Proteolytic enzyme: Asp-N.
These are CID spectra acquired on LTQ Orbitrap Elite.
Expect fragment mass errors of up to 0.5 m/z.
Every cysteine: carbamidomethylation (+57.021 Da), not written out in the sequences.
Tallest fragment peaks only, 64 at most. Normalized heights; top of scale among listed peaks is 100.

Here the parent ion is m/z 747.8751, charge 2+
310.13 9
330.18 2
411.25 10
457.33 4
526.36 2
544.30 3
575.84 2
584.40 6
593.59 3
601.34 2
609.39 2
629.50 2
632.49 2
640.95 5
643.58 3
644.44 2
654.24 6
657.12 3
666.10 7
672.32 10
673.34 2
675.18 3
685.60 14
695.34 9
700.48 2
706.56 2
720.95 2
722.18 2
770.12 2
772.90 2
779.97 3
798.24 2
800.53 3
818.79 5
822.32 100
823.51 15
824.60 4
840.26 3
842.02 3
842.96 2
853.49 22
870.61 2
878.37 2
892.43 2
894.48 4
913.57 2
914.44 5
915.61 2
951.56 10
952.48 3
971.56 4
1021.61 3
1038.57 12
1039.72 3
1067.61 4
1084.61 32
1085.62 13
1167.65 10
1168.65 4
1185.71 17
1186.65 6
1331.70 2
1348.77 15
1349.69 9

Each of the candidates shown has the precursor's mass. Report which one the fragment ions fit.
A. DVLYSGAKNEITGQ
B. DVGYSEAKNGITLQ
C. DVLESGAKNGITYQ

(C)

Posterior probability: 99%
Marked peaks:
* 1084.61 = b11
* 1185.71 = b12
* 823.51 = y7
* 1348.77 = b13
* 1085.62 = b11+i
* 1038.57 = y10
* 411.25 = y3
* 672.32 = b7
* 951.56 = y9
* 1167.65 = y11
* 310.13 = y2 or b3-18
* 695.34 = y6
* 1349.69 = b13+i
* 1186.65 = b12+i
* 640.95 = y12^2
* 914.44 = b9
* 824.60 = y7+i
* 894.48 = y8
* 457.33 = b4
* 1067.61 = b11-17
* 971.56 = b10
* 1039.72 = y10+i
* 1021.61 = y10-17
* 800.53 = b8
* 952.48 = y9+i
* 544.30 = b5
* 1331.70 = b13-17
* 526.36 = b5-18
* 601.34 = b6
* 673.34 = b7+i
* 915.61 = b9+i